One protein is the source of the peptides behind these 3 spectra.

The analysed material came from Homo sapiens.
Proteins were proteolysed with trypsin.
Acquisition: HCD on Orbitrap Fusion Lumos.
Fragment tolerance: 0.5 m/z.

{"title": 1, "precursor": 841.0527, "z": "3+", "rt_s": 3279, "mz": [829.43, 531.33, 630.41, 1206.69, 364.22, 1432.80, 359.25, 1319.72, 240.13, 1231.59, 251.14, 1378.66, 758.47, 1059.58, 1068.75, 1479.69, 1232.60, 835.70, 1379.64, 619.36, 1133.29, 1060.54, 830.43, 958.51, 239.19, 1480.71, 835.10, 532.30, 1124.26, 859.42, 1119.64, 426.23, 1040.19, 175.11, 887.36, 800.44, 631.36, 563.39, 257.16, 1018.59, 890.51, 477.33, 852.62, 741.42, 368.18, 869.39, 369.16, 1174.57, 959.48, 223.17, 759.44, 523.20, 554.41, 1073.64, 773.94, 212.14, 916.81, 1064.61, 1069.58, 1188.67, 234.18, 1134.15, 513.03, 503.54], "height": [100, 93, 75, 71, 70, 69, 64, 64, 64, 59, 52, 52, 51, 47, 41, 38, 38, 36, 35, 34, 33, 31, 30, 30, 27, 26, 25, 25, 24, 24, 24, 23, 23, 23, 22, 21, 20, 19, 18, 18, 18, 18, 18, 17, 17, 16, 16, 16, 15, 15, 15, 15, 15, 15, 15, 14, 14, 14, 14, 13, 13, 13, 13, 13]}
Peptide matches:
1. QQEGPMFSHTFGDTEAQVGDALR 0.99
Fragment assignments: y8 at 829.43, y5 at 531.33, y6 at 630.41, y3 at 359.25, b2-NH3 at 240.13, y12 at 1231.59, y13 at 1378.66, y7 at 758.47, y10 at 1059.58, y20++ at 1068.75, y14 at 1479.69, y12 M+1 at 1232.60, y13 M+1 at 1379.64, y21++ at 1133.29, y10 M+1 at 1060.54, y8 M+1 at 830.43, y9 at 958.51, b2-H2O at 239.19, y14 M+1 at 1480.71, parent-H2O+++ at 835.10, y5 M+1 at 532.30, y21-H2O++ at 1124.26, b4-NH3 at 426.23, y19++ at 1040.19, y1 at 175.11, b8-H2O at 887.36, y6 M+1 at 631.36, b2 at 257.16, y16++ at 852.62, y7-NH3 at 741.42, b3-H2O at 368.18, y11 at 1174.57, y9 M+1 at 959.48, y7 M+1 at 759.44, b5-NH3 at 523.20

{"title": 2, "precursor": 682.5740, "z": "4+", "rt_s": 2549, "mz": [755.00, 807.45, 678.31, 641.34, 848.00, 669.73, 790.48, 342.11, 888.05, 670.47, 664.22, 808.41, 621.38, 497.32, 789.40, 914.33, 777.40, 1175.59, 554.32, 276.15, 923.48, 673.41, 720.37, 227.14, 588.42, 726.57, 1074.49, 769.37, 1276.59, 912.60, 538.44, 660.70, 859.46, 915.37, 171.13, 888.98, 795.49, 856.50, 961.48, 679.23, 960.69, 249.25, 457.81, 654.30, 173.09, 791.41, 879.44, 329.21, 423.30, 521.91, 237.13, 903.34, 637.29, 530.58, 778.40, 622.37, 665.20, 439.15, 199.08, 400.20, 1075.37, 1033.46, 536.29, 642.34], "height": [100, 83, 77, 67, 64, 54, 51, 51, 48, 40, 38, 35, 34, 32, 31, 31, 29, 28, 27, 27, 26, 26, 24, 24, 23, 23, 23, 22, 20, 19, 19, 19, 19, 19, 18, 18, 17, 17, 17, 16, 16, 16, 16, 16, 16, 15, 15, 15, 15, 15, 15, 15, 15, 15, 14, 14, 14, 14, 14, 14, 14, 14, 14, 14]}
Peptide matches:
1. GLVVHDVSPEDAGLYTC[Carbamidomethyl]HVGSEETR 0.99
Fragment assignments: y13++ at 755.00, b8 at 807.45, y6 at 678.31, y17+++ at 641.34, y15++ at 848.00, y14++ at 790.48, b8 M+1 at 808.41, b6 or y5 at 621.38, b8-H2O at 789.40, y8 at 914.33, y7 at 777.40, y10 at 1175.59, y2 at 276.15, b7 at 720.37, y10++ at 588.42, y12++ at 726.57, y9 at 1074.49, b13 at 1276.59, y16++ at 912.60, y8 M+1 at 915.37, b2 at 171.13, y6 M+1 at 679.23, y8++ at 457.81, y7 M+1 at 778.40, y9 M+1 at 1075.37, b10 at 1033.46

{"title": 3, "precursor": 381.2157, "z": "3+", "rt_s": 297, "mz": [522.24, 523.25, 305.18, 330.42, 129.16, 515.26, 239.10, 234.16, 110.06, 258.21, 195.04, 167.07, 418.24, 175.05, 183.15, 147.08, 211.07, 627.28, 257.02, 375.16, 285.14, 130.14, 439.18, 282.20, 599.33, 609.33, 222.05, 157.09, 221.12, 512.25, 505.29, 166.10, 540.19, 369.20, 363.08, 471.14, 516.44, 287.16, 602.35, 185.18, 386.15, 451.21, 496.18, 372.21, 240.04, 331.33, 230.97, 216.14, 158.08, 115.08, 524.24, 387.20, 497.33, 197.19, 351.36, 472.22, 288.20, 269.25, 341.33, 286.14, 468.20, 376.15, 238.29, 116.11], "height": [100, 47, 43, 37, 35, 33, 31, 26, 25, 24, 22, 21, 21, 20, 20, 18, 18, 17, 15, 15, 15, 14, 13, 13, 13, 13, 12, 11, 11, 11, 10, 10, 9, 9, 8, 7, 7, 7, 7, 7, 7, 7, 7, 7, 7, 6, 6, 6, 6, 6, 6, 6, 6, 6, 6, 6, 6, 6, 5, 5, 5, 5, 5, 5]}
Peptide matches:
1. AGRPGTSPLASK 0.99
Fragment assignments: b6-H2O at 522.24, b6-H2O M+1 at 523.25, y3 at 305.18, b2 or y1-H2O at 129.16, y5 at 515.26, y2 at 234.16, y5++ at 258.21, y4 at 418.24, y1 at 147.08, b7 at 627.28, parent-H2O+++ at 375.16, b3 at 285.14, b5 at 439.18, b7-H2O at 609.33, b6 at 540.19, y5 M+1 at 516.44, y3-H2O at 287.16, y6 at 602.35, y2-H2O at 216.14

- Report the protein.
  Obscurin (OBSCN, Q5VST9).